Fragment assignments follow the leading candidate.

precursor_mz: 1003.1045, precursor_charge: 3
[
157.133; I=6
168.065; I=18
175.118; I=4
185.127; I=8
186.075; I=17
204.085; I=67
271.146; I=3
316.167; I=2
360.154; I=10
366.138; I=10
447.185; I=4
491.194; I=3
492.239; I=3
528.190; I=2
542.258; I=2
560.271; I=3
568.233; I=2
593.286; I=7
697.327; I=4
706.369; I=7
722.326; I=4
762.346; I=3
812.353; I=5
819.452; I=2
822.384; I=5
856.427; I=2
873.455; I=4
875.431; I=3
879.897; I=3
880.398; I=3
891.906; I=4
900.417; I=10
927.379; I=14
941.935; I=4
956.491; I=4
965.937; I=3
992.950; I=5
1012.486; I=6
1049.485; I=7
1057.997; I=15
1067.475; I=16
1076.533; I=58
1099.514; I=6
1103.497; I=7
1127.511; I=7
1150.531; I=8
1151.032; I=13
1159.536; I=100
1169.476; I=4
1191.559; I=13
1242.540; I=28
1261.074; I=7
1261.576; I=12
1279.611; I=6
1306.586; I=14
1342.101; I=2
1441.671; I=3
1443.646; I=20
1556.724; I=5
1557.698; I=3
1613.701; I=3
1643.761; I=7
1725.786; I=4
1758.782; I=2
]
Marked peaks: 175.118 y1, 873.455 y7, 900.417 y15²⁺, 965.937 y16²⁺, 185.127 b2, 316.167 b3, 762.346 b7, 875.431 b8, 1012.486 b9, 1127.511 b10, 1242.540 b11, 1725.786 b15, 856.427 y7-NH3, 891.906 y15-NH3²⁺, 157.133 a2, 1099.514 a10, 168.065 HexNAc-2H2O oxonium, 186.075 HexNAc-H2O oxonium, 204.085 HexNAc oxonium, 366.138 HexHexNAc oxonium, 528.190 Hex2HexNAc oxonium, 1057.997 Y0²⁺, 1159.536 Y1²⁺, 1261.074 Y2²⁺, 1342.101 Y3²⁺, 360.154 int PFD, 447.185 int PFDS, 491.194 int MPFD, 560.271 int PFDSL, 697.327 int PFDSLH, 1261.576 Y2²⁺ iso1
Top candidate: ALMPFDSLHDDPC[Carbamidomethyl]LLTN[Glycan:HexNAc2Hex3]R [90%]
Chemical formula: C125H199N27O54S2
Calculated mass: 3006.3097 Da
Precursor error: -6.0 ppm
Cleavages seen: 9 of 17
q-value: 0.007
Protein's organism: Mus musculus

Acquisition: The specimen is from Mus musculus. The sample: material: neutrophils; treatment: fMLP; bait GST-Rac1-G15A; extract: GST-Rac1-G15A pull-down, high-pH reversed-phase fractions. Proteins were digested with trypsin. Run on Orbitrap Fusion Lumos, fragmented with HCD.